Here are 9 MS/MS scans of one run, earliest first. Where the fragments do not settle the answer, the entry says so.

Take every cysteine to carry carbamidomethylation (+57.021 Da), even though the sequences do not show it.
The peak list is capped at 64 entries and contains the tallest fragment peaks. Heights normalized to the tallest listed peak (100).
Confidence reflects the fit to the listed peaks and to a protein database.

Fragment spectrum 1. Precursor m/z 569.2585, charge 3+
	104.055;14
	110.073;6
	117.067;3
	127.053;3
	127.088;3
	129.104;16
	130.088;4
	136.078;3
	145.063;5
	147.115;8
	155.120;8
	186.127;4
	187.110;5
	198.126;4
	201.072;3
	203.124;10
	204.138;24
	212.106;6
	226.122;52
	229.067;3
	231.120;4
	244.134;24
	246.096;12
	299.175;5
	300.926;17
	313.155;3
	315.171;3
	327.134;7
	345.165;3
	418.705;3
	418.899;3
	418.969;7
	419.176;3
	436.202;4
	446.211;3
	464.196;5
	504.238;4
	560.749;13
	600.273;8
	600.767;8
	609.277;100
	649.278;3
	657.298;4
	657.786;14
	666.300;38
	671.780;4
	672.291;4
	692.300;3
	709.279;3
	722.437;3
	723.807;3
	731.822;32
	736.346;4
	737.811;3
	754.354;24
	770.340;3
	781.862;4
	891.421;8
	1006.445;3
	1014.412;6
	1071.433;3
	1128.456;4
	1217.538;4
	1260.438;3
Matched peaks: 104.055 [immonium M]; 110.073 [immonium H]; 117.067 [a2]; 127.053 [b2-H2O]; 129.104 [y1-H2O]; 130.088 [y1-NH3]; 145.063 [b2]; 147.115 [y1]; 186.127 [y2-H2O]; 187.110 [y2-NH3]; 203.124 [internal-VM-CO]; 204.138 [y2]; 212.106 [internal-NP]; 226.122 [b3-H2O]; 231.120 [internal-VM]; 244.134 [b3]; 246.096 [internal-MN]; 315.171 [y3-H2O]; 327.134 [internal-PND]; 345.165 [internal-VMN]; 446.211 [y9++]; 464.196 [internal-PNDH]; 560.749 [y11++]; 600.273 [y12-H2O++]; 600.767 [y12-NH3++]; 609.277 [y12++]; 657.298 [y7]; 657.786 [y13-NH3++]; 666.300 [y13++]; 731.822 [y14++]; 736.346 [y8-H2O]; 754.354 [y8]; 891.421 [y9]; 1006.445 [y10]; 1217.538 [y12]
Peptide candidates:
  GSVMNPNDHPH[Oxidation]GGGEGK (70%)
  something else (30%)

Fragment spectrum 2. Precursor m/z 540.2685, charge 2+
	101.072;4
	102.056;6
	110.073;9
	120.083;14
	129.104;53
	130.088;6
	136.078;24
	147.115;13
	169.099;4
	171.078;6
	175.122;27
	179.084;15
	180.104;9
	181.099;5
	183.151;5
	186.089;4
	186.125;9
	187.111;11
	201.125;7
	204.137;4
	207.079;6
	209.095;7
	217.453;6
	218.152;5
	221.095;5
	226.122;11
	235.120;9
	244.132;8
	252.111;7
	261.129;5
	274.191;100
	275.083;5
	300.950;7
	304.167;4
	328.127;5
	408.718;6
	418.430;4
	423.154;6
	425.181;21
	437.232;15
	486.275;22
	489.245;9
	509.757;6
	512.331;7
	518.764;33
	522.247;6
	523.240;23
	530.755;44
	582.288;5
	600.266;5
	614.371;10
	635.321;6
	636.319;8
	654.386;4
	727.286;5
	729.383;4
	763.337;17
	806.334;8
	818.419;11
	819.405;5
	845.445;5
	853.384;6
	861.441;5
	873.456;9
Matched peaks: 136.078 [immonium Y]; 175.122 [y1]; 179.084 [a1]; 207.079 [b1]; 274.191 [y2]; 408.718 [y7++]; 437.232 [y8++]; 486.275 [y4]; 614.371 [y5]; 806.334 [b7]; 873.456 [y8]
Peptide candidates:
  [Carbamyl]-YGSDKPDVR (85%)
  something else (15%)
Chemical formula: C45H70N14O17 | Share of listed intensity explained: 33%

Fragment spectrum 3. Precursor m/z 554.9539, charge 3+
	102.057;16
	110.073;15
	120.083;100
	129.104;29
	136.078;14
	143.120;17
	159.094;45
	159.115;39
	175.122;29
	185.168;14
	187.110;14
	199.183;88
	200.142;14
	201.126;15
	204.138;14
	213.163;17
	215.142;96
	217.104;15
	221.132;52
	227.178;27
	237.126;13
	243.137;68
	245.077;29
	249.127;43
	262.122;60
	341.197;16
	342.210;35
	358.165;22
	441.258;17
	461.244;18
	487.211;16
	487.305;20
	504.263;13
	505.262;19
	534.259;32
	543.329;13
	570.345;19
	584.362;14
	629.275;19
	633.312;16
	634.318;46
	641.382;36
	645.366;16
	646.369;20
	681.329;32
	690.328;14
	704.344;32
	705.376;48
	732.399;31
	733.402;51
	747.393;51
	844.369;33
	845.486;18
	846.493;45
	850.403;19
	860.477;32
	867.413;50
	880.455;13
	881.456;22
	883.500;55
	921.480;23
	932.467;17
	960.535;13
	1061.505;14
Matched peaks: 110.073 [immonium H]; 120.083 [immonium F]; 175.122 [y1]; 487.305 [y4]; 570.345 [y5-CH4SO]; 629.275 [b6]; 641.382 [y6-CH4SO]; 705.376 [y6]; 844.369 [b8]
Peptide candidates:
  THGDFATNIAM[Oxidation]QLAR with an M+1 precursor (55%)
  something else (45%)

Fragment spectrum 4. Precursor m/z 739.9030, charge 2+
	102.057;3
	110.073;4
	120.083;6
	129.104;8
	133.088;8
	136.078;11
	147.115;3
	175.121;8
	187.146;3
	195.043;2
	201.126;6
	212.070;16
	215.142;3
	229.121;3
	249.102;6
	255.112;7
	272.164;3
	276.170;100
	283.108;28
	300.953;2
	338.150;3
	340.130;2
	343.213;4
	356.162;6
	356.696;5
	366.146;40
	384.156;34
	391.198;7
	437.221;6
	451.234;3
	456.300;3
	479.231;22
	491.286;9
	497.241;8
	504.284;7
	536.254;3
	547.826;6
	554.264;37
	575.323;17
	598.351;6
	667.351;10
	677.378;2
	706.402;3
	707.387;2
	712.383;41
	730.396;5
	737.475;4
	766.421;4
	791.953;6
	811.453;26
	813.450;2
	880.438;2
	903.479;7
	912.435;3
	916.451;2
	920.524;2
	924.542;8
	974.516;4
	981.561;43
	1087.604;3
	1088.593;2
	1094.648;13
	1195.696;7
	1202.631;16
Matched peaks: -
Peptide candidates: not identified

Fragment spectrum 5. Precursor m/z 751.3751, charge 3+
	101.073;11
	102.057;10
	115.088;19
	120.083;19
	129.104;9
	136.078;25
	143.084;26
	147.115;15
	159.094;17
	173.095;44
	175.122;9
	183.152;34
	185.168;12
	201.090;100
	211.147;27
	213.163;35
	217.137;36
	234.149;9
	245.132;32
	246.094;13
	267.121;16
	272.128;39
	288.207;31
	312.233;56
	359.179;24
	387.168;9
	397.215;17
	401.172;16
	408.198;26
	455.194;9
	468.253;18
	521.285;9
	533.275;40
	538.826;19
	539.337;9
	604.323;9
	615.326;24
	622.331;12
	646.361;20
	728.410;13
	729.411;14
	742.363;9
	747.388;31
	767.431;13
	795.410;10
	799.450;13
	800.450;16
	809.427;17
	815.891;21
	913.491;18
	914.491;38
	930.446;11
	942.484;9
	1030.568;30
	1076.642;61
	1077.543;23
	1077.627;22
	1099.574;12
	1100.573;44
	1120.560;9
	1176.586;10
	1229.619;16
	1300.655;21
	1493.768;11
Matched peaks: 101.073 [immonium Q]; 102.057 [immonium E]; 120.083 [immonium F]; 129.104 [y1-H2O]; 136.078 [immonium Y]; 147.115 [y1]; 217.137 [a2]; 234.149 [y2]; 245.132 [b2]; 408.198 [b3]; 521.285 [b4]; 604.323 [b5-H2O]; 622.331 [b5]; 815.891 [y14++]; 930.446 [y8]; 1176.586 [y10]
Peptide candidates:
  PFYLTPDNQVFDAEHLMSK (98%)
Chemical formula: C103H150N24O31S | Share of listed intensity explained: 19% | Taxon: Brochothrix thermosphacta | Termini: one end was not made by the enzyme

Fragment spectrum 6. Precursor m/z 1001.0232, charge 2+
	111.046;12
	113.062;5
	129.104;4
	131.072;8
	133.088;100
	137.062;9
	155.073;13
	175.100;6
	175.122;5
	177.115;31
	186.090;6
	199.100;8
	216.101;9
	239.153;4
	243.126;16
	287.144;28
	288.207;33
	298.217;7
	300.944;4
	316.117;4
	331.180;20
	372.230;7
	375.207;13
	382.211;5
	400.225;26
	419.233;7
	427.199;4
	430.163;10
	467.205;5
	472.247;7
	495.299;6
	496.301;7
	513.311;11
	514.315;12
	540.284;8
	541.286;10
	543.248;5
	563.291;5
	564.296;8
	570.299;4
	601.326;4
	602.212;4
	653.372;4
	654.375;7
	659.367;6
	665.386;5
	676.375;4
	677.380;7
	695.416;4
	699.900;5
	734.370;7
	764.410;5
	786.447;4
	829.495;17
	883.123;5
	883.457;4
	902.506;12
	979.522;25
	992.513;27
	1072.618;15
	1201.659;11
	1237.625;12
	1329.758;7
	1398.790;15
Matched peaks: 175.122 [y1]; 186.090 [b2]; 288.207 [y2]; 316.117 [internal-AED]; 430.163 [b4]; 543.248 [b5]; 665.386 [y12++]; 786.447 [y14++]; 902.506 [y8]; 992.513 [precursor-NH3++]; 1072.618 [y10]; 1201.659 [y11]; 1329.758 [y12]
Peptide candidates:
  [Carbamyl]-AAEDLEKEGISAEVIDLR (80%)
  something else (20%)

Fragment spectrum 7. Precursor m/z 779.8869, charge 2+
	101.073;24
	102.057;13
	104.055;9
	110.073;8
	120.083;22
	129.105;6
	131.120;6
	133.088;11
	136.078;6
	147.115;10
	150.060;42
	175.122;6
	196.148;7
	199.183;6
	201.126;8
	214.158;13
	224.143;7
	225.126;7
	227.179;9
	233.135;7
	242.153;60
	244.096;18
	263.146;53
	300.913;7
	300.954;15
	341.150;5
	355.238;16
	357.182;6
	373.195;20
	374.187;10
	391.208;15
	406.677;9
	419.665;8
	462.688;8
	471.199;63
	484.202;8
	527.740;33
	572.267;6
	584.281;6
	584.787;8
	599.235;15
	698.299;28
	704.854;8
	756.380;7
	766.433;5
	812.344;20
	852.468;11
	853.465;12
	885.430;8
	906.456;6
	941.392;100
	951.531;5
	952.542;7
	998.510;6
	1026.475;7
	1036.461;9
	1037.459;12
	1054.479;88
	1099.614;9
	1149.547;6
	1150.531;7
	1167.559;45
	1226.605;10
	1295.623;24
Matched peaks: 102.057 [immonium E]; 104.055 [immonium M]; 120.083 [immonium F]; 175.122 [y1]; 572.267 [y4]; 756.380 [y6]; 885.430 [y7]; 998.510 [y8]; 1226.605 [y10]
Peptide candidates:
  FANPMIEALWN[Ammonia-loss]NR (20%)
  FANPMIEALWNN[Ammonia-loss]R (20%)
  something else (60%)
The peaks do not settle the modification site.

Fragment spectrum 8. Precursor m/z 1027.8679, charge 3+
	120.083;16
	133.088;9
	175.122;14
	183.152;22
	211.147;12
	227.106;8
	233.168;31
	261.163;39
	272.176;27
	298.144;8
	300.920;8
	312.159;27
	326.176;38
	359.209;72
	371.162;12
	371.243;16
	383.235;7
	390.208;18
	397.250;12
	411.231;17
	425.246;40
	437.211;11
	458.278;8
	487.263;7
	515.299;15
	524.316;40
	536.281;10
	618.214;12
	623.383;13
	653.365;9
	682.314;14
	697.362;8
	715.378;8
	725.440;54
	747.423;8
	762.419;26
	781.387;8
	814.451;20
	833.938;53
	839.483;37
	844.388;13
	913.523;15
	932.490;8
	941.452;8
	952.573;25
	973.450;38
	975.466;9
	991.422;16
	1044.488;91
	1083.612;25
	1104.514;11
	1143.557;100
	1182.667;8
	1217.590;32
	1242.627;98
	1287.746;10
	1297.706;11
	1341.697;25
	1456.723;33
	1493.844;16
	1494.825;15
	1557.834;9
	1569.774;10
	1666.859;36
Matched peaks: 175.122 [y1]; 312.159 [internal-PVD]; 326.176 [internal-LPD]; 359.209 [y3]; 371.162 [internal-PDGT]; 411.231 [internal-PVDV]; 458.278 [y4]; 515.299 [y5]; 618.214 [internal-PEEDM[Oxidation]]; 725.440 [y7]; 747.423 [y14++]; 839.483 [y8]; 844.388 [b7]; 932.490 [y18++]; 941.452 [b8]; 952.573 [y9]; 1083.612 [y10]; 1104.514 [b9]; 1182.667 [y11]; 1217.590 [b10]; 1297.706 [y12]; 1493.844 [y14]
Peptide candidates:
  ILPEEDM[Oxidation]PYLPDGTPVDVMLNPLGVPSR with an M+1 precursor (98%)
Chemical formula: C137H218N32O44S2 | Share of listed intensity explained: 32% | Taxon: Brochothrix thermosphacta

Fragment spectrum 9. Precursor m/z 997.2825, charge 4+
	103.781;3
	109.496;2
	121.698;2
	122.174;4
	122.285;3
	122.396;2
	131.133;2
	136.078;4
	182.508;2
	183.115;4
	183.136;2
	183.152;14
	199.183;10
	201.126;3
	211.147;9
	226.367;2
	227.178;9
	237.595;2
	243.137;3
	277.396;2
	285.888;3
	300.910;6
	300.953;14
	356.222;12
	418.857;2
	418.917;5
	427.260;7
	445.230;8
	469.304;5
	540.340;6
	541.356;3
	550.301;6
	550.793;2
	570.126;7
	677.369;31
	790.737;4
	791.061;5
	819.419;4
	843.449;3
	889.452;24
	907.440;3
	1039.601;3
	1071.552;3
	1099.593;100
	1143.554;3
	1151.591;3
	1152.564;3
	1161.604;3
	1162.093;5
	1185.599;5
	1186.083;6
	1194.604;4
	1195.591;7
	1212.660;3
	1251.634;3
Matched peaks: 136.078 [immonium Y]; 183.115 [internal-SL-H2O]; 183.152 [internal-PL-CO]; 199.183 [a2]; 201.126 [internal-SL]; 211.147 [internal-PL]; 227.178 [b2]; 243.137 [internal-LE]; 356.222 [b3]; 427.260 [internal-LELA]; 445.230 [y7++]; 469.304 [b4]; 540.340 [b5]; 550.301 [y9++]; 677.369 [y5]; 843.449 [b8]; 889.452 [y7]; 1071.552 [b10]; 1099.593 [y9]; 1185.599 [b21-H2O++]; 1186.083 [b21-NH3++]; 1194.604 [b21++]; 1212.660 [y10]
Peptide candidates:
  ILELATSDDLYQTPLHPYTESLLSAIPIPDPIYER with an M+2 precursor (75%)
  ILELATSDDLYQ[Deamidated]TPLHPYTESLLSAIPIPDPIYER with an M+1 precursor (15%)
Either deamidation, or the instrument picked a heavier isotope.
Taxon: Brochothrix thermosphacta

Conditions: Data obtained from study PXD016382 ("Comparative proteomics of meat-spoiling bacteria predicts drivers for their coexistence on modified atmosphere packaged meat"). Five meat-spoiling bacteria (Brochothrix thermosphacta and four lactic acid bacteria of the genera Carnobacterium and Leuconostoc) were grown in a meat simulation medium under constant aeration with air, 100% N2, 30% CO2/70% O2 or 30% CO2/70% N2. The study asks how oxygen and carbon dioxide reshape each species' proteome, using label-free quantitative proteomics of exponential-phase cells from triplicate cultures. Recorded for this sample: material: bacterial cells; medium: meat simulation medium; time: exponential growth phase. Protease used: trypsin. Instrument: Q Exactive HF-X; fragmentation: HCD.